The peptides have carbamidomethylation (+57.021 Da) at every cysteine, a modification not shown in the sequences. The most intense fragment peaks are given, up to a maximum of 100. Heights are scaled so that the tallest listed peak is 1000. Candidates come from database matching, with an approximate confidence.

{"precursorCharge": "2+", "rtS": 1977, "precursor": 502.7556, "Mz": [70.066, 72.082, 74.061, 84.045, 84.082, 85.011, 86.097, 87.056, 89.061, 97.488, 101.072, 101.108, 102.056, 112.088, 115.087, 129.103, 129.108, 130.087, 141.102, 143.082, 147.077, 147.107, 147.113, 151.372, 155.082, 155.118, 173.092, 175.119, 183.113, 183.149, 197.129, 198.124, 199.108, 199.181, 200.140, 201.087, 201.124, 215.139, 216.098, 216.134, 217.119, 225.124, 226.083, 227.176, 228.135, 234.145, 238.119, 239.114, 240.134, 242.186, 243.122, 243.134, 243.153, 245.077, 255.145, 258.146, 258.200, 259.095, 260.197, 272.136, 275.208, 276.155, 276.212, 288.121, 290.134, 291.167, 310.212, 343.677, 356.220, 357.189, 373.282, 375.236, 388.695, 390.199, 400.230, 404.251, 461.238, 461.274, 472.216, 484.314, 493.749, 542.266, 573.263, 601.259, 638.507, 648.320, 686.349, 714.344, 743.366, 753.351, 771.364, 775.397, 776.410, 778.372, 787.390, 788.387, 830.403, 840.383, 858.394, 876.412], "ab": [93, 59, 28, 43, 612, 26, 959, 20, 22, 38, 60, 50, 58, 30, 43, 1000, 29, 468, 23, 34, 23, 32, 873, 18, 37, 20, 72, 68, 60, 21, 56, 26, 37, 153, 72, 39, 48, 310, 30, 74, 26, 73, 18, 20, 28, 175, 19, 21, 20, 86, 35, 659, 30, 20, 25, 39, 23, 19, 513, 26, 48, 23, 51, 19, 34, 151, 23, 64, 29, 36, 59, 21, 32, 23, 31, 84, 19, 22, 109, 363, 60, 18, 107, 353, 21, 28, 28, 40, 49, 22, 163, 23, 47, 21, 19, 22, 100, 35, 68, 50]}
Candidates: {"AERDEIGSK": "high, 99%"}
Chemical formula: C40H69N13O17; Theoretical neutral mass: 1003.4934 Da; Backbone bonds with an ion: 7 of 8; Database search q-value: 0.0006; Measured neutral mass: 1003.497 Da
Fragment ions:
immonium E-H2O 84.045
immonium K-NH3 84.082
immonium L/I 86.097
immonium K 101.108
immonium E 102.056
immonium R-NH3 112.088
y1-H2O 129.103
y1-NH3 130.087
y1 147.113
a2 173.092
b2 201.087
y2-H2O 216.134
y2-NH3 217.119
y2 234.145
y5-H2O^2 258.146
y3 291.167
b3 357.189
y4 404.251
b4 472.216
p-H2O^2 493.749
a5 573.263
b5 601.259
y6 648.320
a6 686.349
b6 714.344
a7 743.366
b7-H2O 753.351
b7 771.364
y7-NH3 787.390
a8 830.403
b8-H2O 840.383
b8 858.394

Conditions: Cleavage enzyme: trypsin. Instrument and fragmentation method: Q Exactive, HCD.